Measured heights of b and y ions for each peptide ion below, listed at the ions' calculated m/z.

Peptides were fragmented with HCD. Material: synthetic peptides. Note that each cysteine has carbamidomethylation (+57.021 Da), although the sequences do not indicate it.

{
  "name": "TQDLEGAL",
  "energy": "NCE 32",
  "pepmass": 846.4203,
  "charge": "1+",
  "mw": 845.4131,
  "mz": [132.10,203.14,230.11,260.16,345.14,389.20,458.22,587.27,644.29,715.33],
  "y": [3.00,3.00,38.99,1.00,100.00,2.00,18.99,7.00,2.00,4.00],
  "ion": ["y1","y2","b2","y3","b3","y4","b4","b5","b6","b7"]
}

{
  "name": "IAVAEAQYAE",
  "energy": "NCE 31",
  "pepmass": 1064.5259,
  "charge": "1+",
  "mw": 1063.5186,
  "mz": [148.06,185.13,219.10,284.20,355.23,382.16,484.28,510.22,555.31,683.37,846.44],
  "y": [24.00,62.99,24.00,91.99,58.01,41.99,100.00,27.00,79.98,66.99,46.00],
  "ion": ["y1","b2","y2","b3","b4","y3","b5","y4","b6","b7","b8"]
}

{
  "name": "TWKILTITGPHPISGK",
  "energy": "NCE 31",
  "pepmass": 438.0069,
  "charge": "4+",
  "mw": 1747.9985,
  "mz": [147.11,204.13,251.16,288.13,291.17,298.50,319.68,368.21,372.23,396.72,404.25,416.23,447.25,487.96,501.30,503.79,529.31,534.97,554.31,610.85,638.36,642.40,667.40,731.44,735.41,743.45,792.44,893.48,1006.57,1107.62],
  "y": [14.00,8.00,15.00,18.99,26.00,2.00,13.00,18.99,2.00,36.01,8.00,6.00,100.00,4.00,62.99,18.99,20.00,1.00,14.00,6.00,8.00,7.00,4.00,1.00,10.00,14.00,16.00,26.00,2.00,4.00],
  "ion": ["y1","y2","y5^2","b2","y3","y9^3","y6^2","y7^2","b6^2","y8^2","y4","b3","y9^2","y14^3","y5","y10^2","b4","b15^3","y11^2","y12^2","y6","b5","y13^2","y14^2","y7","b6","y8","y9","y10","y11"]
}

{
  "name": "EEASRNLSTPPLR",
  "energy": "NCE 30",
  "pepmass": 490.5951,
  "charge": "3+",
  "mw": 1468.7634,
  "mz": [175.12,241.66,259.09,292.18,385.26,482.31,527.31,570.83,583.36,606.35,670.87,687.31,800.39,887.42,988.47],
  "y": [11.00,38.99,5.00,2.00,31.01,100.00,3.00,12.00,33.01,54.98,11.00,3.00,2.00,3.00,1.00],
  "ion": ["y1","y4^2","b2","y5^2","y3","y4","y9^2","y10^2","y5","y11^2","y12^2","b6","b7","b8","b9"]
}

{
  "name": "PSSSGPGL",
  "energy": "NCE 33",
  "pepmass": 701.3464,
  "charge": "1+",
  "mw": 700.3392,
  "mz": [185.09,272.12,286.18,343.20,359.16,416.18,430.23,517.26,570.25,604.29],
  "y": [22.00,9.00,100.00,50.98,20.00,22.00,17.00,13.00,18.01,13.00],
  "ion": ["b2","b3","y3","y4","b4","b5","y5","y6","b7","y7"]
}

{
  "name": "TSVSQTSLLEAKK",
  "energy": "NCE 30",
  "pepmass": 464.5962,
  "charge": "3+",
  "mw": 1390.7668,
  "mz": [147.11,189.09,275.21,294.69,346.24,351.23,375.19,445.27,475.29,503.25,509.30,552.82,588.37,602.35,604.29,645.87,701.46,788.49,889.54,1017.59,1104.63],
  "y": [23.00,56.98,14.00,7.00,29.00,7.00,6.00,9.00,42.99,7.00,12.00,100.00,68.02,50.98,5.00,33.01,38.99,62.99,79.00,12.00,25.00],
  "ion": ["y1","b2","y2","y5^2","y3","y6^2","b4","y8^2","y4","b5","y9^2","y10^2","y5","y11^2","b6","y12^2","y6","y7","y8","y9","y10"]
}

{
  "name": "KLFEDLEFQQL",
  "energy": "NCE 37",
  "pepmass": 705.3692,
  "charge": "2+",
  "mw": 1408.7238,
  "mz": [132.10,242.19,260.16,388.22,389.25,518.30,633.32,746.41,875.45,1022.52,1150.58],
  "y": [25.00,5.00,21.00,2.00,13.00,16.00,35.01,37.01,100.00,29.00,11.00],
  "ion": ["y1","b2","y2","y3","b3","b4","b5","b6","b7","b8","b9"]
}

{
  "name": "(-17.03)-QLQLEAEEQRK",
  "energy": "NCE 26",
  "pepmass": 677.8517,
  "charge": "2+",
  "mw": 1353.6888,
  "mz": [147.11,225.12,303.21,353.18,431.27,445.22,466.27,501.76,560.32,565.79,595.31,666.35,689.36,760.39,889.44,1002.52,1208.59],
  "y": [3.00,7.00,3.00,100.00,14.00,9.00,29.00,22.00,18.99,15.00,18.99,8.00,29.00,60.01,54.00,25.00,4.00],
  "ion": ["y1","b2","y2","b3","y3","y7^2","b4","y8^2","y4","y9^2","b5","b6","y5","y6","y7","y8","b10"]
}

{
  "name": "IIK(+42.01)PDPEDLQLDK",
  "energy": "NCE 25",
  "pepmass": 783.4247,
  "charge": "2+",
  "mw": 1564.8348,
  "mz": [227.18,262.14,375.22,397.28,503.28,585.29,609.36,616.37,670.34,726.88,957.49,1072.52,1169.57,1339.67],
  "y": [6.00,2.00,1.00,62.01,1.00,4.00,1.00,3.00,68.99,3.00,15.00,3.00,100.00,7.00],
  "ion": ["b2","y2","y3","b3","y4","y10^2","b5","y5","y11^2","y12^2","y8","y9","y10","y11"]
}